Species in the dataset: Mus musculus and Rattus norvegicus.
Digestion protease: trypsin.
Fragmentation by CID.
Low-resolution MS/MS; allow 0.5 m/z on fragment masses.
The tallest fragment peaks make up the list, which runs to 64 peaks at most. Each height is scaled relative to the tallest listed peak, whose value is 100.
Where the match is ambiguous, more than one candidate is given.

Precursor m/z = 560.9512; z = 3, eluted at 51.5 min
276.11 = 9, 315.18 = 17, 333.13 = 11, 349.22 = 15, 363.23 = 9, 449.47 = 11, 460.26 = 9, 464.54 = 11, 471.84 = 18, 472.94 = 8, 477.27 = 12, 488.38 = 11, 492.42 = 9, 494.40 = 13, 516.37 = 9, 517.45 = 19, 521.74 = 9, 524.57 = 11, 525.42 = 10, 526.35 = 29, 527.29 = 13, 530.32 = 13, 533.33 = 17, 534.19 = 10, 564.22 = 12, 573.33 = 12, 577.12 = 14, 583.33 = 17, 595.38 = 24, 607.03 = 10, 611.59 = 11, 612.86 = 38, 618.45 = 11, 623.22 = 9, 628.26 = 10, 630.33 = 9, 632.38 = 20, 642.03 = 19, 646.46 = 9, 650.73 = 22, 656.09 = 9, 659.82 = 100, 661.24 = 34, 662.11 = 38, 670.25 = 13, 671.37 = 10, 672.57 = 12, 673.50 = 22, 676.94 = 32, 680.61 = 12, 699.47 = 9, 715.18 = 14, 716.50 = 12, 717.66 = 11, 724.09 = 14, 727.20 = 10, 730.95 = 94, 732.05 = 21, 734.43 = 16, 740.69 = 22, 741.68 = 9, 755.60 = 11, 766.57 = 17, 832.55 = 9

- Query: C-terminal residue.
  The residue is arginine (R).

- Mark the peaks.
  349.22 is y3+ | 363.23 is b3+ | 449.47 is y8++ | 460.26 is b4+ | 477.27 is y4+ | 526.35 is y10++ | 564.22 is y5+ | 573.33 is b5+ | 611.59 is y12++ | 630.33 is b6+ | 659.82 is y13++ | 724.09 is y14++ | 734.43 is y7+

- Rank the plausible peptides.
  SFQPLGPGYGISQSSR (prob. 99%)

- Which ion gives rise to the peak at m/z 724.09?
  At m/z 724.09 the ion is y14++, which denotes the last 14 residues (QPLGPGYGISQSSR), charge 2+.